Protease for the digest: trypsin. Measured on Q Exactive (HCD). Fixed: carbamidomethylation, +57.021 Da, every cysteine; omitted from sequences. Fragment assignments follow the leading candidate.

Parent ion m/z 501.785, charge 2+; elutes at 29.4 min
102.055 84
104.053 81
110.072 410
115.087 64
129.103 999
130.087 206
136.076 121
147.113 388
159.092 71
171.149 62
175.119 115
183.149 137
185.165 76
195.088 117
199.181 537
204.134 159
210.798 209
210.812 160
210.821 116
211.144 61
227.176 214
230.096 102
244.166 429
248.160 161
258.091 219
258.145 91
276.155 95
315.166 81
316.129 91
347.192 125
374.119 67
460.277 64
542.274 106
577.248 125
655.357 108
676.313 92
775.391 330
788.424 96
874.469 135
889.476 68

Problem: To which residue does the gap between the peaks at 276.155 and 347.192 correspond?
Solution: The residue mass of alanine (A) is 71.037, which matches the gap of 71.037.

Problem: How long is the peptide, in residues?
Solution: Residues: 8.

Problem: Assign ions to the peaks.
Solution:
mz,ion
147.113,y1+ +K
276.155,y2+ +E
347.192,y3+ +A
460.277,y4+ +L
874.469,y7+ +VEW
129.103,y1-H2O+
130.087,y1-NH3+
258.145,y2-H2O+
315.166,y5-NH3++
211.144,b2-NH3+
102.055,immonium E
159.092,immonium W

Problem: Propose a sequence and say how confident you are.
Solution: KVEWLAEK
Assignment confidence: high
Other contenders: none in contention

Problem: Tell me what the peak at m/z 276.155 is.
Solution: m/z 276.155: y2+, the last 2 residues (EK), charge 1+.

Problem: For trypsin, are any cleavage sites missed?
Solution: 1 missed, following K1.

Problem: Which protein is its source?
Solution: RNA helicase (A0A1I8HBW2), residues 202 to 209 (other genes whose proteins hold it: 7).